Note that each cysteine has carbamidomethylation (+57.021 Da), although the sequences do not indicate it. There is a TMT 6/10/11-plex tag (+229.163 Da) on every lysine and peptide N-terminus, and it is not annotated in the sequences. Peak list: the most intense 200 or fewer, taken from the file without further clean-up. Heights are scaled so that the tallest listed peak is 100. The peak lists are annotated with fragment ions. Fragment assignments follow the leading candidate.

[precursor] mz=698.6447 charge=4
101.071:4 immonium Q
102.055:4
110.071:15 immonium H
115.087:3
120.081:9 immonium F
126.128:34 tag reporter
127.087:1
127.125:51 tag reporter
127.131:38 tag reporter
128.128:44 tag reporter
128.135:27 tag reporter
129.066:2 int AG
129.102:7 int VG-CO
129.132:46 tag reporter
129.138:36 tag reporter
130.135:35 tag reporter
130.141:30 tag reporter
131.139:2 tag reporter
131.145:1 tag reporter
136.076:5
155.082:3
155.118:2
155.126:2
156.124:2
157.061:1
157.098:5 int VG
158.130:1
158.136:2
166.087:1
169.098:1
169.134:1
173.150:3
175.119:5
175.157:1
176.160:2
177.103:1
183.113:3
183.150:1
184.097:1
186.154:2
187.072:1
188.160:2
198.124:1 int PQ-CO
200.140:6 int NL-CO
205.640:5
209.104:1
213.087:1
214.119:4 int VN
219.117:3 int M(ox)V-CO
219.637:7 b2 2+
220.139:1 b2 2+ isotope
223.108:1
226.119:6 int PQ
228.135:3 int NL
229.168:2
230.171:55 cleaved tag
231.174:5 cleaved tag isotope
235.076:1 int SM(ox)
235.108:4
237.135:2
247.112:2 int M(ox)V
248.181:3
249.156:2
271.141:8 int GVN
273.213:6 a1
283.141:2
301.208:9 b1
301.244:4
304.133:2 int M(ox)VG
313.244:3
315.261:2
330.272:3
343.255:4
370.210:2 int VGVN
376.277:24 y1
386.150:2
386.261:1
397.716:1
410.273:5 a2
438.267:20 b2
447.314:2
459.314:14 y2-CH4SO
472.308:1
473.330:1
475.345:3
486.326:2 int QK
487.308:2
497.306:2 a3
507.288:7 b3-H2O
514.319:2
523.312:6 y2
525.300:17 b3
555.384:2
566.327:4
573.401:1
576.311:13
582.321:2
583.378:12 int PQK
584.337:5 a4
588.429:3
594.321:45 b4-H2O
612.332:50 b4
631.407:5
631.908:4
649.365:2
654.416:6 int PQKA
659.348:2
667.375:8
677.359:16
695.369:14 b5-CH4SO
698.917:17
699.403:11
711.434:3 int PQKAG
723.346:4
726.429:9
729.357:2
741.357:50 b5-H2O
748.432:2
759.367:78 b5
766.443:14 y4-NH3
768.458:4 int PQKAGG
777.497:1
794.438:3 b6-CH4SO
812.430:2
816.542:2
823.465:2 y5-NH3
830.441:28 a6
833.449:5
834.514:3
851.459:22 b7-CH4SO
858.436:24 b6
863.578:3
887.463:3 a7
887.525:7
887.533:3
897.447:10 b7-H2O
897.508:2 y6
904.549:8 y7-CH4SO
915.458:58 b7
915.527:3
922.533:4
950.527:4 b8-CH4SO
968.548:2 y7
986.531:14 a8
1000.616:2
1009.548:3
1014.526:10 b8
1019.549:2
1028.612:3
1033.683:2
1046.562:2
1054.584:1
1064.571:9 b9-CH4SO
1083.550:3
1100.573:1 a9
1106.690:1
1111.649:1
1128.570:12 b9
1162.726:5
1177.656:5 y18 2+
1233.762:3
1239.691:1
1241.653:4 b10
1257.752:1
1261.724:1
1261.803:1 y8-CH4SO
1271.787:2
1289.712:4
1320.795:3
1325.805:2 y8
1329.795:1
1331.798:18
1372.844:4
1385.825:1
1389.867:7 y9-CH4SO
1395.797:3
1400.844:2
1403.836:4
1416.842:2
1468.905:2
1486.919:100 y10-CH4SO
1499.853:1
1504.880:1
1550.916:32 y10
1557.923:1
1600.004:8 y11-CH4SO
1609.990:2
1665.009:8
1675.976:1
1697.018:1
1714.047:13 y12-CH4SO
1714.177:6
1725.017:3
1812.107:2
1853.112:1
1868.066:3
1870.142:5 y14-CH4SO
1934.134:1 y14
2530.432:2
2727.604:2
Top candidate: AHSSM(ox)VGVNLPQKAGGFLM(ox)K - 0.99
Elemental formula: C115[13C]12H210N29[15N]3O33S2
Error: +0.1 ppm
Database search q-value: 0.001
Protein: Phosphoglycerate kinase 1 (PGK1, P00558)
Residues: 172-191
Protein's organism: Homo sapiens
Precursor neutral mass: 2790.550 Da

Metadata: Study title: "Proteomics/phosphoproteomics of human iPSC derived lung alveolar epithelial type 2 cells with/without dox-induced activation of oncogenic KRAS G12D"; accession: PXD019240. Sampled organism(s): Homo sapiens. Recorded for this sample: strain: iPSC line with NKX2-1 GFP and SFTPC tdTomato reporters; material: iPSC-derived alveolar epithelial type 2 cells; genotype: doxycycline-inducible KRAS G12D in AAVS1; extract: whole proteome; tmt mix: doxycycline vs vehicle. Protein cleavage by trypsin. The measurements were made on Q Exactive HF-X. Processing: isotope clusters collapsed and converted to charge 1; other peaks left as measured.